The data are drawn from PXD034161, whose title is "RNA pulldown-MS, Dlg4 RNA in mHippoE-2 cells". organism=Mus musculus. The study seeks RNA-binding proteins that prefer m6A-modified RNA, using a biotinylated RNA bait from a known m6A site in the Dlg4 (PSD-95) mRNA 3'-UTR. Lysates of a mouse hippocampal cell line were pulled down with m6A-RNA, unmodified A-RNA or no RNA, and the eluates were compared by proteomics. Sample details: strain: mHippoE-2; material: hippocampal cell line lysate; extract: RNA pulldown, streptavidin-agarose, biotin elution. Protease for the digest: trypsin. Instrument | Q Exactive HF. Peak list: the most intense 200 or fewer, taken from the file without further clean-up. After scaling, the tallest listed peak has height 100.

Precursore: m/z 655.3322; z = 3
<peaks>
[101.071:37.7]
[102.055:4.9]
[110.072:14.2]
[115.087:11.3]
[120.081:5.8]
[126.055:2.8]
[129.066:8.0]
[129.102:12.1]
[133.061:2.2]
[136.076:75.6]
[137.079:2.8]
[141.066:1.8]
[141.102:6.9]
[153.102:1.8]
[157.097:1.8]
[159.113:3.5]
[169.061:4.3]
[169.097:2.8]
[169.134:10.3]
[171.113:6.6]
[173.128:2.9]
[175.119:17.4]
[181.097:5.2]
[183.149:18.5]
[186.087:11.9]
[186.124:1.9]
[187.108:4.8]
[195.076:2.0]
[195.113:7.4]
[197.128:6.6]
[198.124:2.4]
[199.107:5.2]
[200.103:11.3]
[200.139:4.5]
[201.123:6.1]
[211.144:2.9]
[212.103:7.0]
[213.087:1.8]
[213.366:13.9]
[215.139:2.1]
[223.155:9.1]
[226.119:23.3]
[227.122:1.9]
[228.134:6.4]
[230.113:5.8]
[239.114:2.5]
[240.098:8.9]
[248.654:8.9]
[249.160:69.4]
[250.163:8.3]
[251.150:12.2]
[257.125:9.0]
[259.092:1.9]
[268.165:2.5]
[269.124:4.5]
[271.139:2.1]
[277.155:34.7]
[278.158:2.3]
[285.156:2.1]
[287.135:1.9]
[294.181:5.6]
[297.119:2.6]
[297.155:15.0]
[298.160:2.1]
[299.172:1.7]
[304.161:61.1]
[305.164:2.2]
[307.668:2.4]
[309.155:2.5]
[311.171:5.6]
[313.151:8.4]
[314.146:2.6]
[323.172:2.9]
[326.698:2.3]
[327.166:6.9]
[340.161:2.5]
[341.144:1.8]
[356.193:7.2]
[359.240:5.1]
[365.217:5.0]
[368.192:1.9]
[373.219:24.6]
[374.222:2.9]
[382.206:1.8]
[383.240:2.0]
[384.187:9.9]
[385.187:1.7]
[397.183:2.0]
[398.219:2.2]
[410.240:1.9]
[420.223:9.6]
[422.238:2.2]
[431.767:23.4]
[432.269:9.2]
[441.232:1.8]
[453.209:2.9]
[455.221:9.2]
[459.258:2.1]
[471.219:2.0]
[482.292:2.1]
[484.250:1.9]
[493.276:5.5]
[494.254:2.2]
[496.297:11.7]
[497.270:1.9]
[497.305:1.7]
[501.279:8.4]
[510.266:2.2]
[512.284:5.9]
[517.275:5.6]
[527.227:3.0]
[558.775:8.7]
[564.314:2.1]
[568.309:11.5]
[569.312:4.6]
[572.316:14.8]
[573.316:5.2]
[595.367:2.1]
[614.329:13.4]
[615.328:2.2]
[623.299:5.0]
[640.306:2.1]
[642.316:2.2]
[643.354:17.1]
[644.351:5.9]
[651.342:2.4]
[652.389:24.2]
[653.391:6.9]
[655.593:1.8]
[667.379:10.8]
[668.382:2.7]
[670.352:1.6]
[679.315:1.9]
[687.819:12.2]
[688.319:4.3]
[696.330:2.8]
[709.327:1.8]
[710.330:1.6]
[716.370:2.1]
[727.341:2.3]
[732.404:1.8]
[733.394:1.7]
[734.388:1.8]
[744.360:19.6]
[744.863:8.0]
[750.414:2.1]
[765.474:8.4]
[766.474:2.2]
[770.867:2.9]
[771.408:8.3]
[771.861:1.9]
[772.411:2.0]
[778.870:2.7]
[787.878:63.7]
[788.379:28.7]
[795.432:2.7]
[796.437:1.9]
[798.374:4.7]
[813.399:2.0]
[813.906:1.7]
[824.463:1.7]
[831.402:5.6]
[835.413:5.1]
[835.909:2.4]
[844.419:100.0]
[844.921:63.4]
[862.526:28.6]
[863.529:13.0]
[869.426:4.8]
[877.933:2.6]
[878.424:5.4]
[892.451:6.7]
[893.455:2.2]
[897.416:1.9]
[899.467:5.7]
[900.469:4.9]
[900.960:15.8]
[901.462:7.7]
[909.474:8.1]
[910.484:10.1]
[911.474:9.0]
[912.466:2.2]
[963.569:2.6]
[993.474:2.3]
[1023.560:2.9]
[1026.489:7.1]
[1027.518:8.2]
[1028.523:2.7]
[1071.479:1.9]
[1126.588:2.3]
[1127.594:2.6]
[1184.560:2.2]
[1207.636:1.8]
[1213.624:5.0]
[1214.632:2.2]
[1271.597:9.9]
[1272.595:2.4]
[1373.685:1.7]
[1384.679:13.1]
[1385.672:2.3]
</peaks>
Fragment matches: 175.12: y1 +R; 304.16: y2 +E; 831.40: y7; 494.25: y8²⁺ +R; 558.78: y9²⁺ +E; 623.30: y10²⁺ +E; 687.82: y11²⁺ +E; 744.36: y12²⁺ +L; 787.88: y13²⁺ +S; 844.42: y14²⁺ +L; 900.96: y15²⁺ +L; 277.16: b2 +YL; 651.34: b11²⁺; 287.14: y2-NH3; 813.40: y7-H2O; 778.87: y13-H2O²⁺; 835.41: y14-H2O²⁺; 892.45: y15-NH3²⁺; 459.26: b4-H2O; 249.16: a2; 141.10: internal PA-CO; 169.10: internal PA; 173.13: internal LS-CO; 201.12: internal LS; 259.09: internal EE; 102.06: Imm-E; 136.08: Imm-Y; 137.08: Imm-Y isotope; 250.16: a2 isotope; 278.16: b2 isotope; 305.16: y2 isotope; 688.32: y11²⁺ isotope; 744.86: y12²⁺ isotope; 788.38: y13²⁺ isotope; 835.91: y14-H2O²⁺ isotope; 844.92: y14²⁺ isotope; 901.46: y15²⁺ isotope
Ranking:
* YLLSLEEERPALMDER | 99%
Modified residues: none
Chemical formula: C85H138N22O29S
Theoretical neutral mass: 1962.9721 Da
Error: +1.4 ppm
Bond coverage: 12 of 15
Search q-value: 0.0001
Organism: Mus musculus
Neutral mass: 1962.975 Da
Apparently also in the isolation window: HLM(+15.99)ELSALDKQEELTPLGVHLAR, charge 4, m/z 654.85; its peaks: 251.15: b2; 359.24: y3; 496.30: y4; 527.23: b4; 595.37: y5; 652.39: y6; 727.34: b6; 765.47: y7; 862.53: y8; 963.57: y9; 1026.49: b9